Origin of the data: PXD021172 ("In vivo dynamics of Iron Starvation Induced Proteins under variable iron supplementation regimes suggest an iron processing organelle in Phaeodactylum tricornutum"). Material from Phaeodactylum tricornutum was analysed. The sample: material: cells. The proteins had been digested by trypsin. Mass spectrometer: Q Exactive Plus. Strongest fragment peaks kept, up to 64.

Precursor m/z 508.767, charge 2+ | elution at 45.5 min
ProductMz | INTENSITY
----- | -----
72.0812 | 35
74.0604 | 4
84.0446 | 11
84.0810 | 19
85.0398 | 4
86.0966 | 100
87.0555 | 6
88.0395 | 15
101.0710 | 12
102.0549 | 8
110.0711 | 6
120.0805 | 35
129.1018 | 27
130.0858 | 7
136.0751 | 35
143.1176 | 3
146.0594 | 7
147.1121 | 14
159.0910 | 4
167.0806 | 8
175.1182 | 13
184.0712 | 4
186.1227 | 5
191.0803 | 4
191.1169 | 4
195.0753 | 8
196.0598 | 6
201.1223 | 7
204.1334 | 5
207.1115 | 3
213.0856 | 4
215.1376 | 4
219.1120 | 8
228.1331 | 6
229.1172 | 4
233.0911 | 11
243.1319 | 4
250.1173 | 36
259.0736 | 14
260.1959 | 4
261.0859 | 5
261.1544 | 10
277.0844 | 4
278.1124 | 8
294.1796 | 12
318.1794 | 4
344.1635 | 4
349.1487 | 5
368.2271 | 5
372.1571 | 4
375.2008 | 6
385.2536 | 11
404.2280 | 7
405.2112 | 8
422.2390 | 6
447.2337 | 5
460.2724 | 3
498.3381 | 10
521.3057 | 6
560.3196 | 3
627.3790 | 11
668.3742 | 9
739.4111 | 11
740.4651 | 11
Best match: NYAFVQFK [90%]
PTMs: none
Monoisotopic mass: 1015.5127 Da
Cleavages seen: 6 of 7
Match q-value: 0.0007
Source protein: RRM domain-containing protein (PHATRDRAFT_47737, B7G4Q6)
Observed mass: 1015.519 Da
Peak annotations: 72.0812 [V immonium]; 84.0446 [Q-NH3 immonium]; 84.0810 [K-NH3 immonium]; 87.0555 [a1]; 101.0710 [Q immonium]; 120.0805 [F immonium]; 129.1018 [y1-H2O]; 130.0858 [y1-NH3]; 136.0751 [Y immonium]; 147.1121 [y1]; 250.1173 [a2]; 261.0859 [b2-NH3]; 261.1544 [y4++]; 278.1124 [b2]; 294.1796 [y2]; 318.1794 [int. AFV]; 349.1487 [b3]; 375.2008 [int. FVQ]; 404.2280 [y3-H2O]; 405.2112 [y3-NH3]; 422.2390 [y3]; 521.3057 [y4]; 668.3742 [y5]; 739.4111 [y6]